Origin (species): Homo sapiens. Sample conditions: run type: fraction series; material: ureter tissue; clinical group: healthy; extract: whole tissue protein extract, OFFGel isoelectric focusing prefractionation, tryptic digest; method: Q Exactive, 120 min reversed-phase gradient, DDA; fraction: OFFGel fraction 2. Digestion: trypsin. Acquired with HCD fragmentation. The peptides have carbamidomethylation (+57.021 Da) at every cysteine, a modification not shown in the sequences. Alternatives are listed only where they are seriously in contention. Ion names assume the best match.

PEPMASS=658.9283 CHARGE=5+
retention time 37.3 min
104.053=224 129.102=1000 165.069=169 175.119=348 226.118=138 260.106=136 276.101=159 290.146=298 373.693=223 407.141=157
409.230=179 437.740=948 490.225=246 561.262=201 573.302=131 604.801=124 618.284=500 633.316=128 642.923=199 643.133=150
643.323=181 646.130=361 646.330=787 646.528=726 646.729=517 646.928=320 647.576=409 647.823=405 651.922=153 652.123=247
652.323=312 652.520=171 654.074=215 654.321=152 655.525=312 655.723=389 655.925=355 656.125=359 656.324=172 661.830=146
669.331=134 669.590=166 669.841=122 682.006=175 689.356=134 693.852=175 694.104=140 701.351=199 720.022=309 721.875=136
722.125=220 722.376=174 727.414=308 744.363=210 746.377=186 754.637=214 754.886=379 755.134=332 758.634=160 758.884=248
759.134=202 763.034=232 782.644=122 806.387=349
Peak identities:
  104.053 imm. M
  175.119 y1
  276.101 b2
  290.146 y2
  373.693 y6 2+
  407.141 b3
  437.740 y7 2+
  490.225 y4
  618.284 y5
  646.130 p-CH4SO 5+
  646.330 p-CH4SO 5+ M+1
  646.528 p-CH4SO 5+ M+2
  646.729 p-CH4SO 5+ M+3
  655.525 p-NH3 5+
  655.723 p-NH3 5+ M+1
  655.925 p-NH3 5+ M+2
  656.125 p-NH3 5+ M+3
  682.006 y18 3+
  701.351 b18 3+
  720.022 y19 3+
  744.363 b19 3+
  746.377 y6
  763.034 y20 3+
  806.387 b21 3+
Peptide call: M[Oxidation]QMLKLDKENAIDRAEQAEADKKQAEDR (prob. 0.50) or MQM[Oxidation]LKLDKENAIDRAEQAEADKKQAEDR (prob. 0.35)
Protein: Tropomyosin beta chain (TPM2, P07951)
Organism: Homo sapiens